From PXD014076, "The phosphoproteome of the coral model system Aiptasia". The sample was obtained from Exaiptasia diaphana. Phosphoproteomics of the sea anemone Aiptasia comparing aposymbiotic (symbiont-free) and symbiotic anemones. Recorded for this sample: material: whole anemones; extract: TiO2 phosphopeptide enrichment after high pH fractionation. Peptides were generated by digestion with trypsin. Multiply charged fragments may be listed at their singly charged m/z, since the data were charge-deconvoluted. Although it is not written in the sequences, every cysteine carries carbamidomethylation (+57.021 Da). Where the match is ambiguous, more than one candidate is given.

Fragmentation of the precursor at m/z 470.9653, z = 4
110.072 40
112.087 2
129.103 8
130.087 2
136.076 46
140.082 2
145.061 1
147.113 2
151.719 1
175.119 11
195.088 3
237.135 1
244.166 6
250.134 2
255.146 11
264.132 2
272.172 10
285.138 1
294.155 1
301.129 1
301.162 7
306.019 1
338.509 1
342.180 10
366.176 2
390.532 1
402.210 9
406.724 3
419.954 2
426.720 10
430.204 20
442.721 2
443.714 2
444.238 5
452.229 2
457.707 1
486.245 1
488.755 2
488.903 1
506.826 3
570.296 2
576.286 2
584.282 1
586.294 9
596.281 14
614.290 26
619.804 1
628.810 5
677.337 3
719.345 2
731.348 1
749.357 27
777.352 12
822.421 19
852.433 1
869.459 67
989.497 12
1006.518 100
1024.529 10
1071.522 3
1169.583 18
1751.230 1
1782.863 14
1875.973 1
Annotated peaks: y1 +R at 175.119, y2 +P at 272.172, b2 +GS at 145.061, b3 +R at 301.162, b4 +E at 430.204, b5++ +P at 264.132, b6 +S at 614.290, b7 +Y at 777.352, b8++ +H at 457.707, y2-NH3 at 255.146, y7-H3PO4++ at 406.724, y8-H3PO4 at 869.459, y9-H3PO4 at 1006.518, y10-H3PO4 at 1169.583, y11-H3PO4++ at 628.810, y12-H3PO4++ at 677.337, b6-H2O at 596.281, a4 at 402.210, a6 at 586.294, a7 at 749.357, internal HG at 195.088, internal YH at 301.129, immonium H at 110.072, immonium R-NH3 at 112.087, immonium Y at 136.076
Peptide matches:
1. GSREPSYHGS[Phospho]RDSLPR (65%)
2. GSREPSYHGSRDS[Phospho]LPR (35%)
Organism: Exaiptasia diaphana | Measured neutral mass: 1879.832 Da